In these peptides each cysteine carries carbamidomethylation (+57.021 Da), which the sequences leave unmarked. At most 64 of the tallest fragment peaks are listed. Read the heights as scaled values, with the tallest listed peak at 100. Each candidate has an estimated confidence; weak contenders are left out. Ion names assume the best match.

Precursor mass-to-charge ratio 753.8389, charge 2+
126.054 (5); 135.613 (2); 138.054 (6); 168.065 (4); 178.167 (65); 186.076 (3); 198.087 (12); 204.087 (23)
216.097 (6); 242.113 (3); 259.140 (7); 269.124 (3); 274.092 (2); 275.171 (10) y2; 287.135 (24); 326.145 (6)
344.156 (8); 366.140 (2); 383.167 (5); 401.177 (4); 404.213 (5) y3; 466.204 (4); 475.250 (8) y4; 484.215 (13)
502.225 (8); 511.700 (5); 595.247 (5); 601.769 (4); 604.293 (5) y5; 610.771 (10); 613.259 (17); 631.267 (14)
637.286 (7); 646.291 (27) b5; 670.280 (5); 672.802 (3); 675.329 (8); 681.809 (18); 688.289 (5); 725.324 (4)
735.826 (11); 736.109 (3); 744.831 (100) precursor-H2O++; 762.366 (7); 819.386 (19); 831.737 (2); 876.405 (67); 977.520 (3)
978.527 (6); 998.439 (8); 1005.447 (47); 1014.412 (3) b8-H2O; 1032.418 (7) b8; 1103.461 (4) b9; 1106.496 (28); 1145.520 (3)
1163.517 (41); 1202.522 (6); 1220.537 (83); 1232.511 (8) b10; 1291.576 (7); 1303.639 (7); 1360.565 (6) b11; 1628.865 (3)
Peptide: STWRDCPEAEQK
Confidence in the match: 0.99
Lower-ranked matches: nothing close
Cleavages seen: 6 of 11 | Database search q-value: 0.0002 | From protein: Ubiquitin carboxyl-terminal hydrolase MINDY (FAM188A, A0A8V0XHJ6) | Residues: 72-83 | Taxon: Gallus gallus

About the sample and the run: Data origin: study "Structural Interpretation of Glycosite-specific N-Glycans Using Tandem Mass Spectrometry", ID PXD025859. Sample details: organism: Mus musculus; material: brain; treatment: untreated; extract: C18 desalting, MAX then HILIC glycopeptide enrichment. Digested with trypsin. Acquisition details: instrument Orbitrap Fusion Lumos, fragmentation HCD.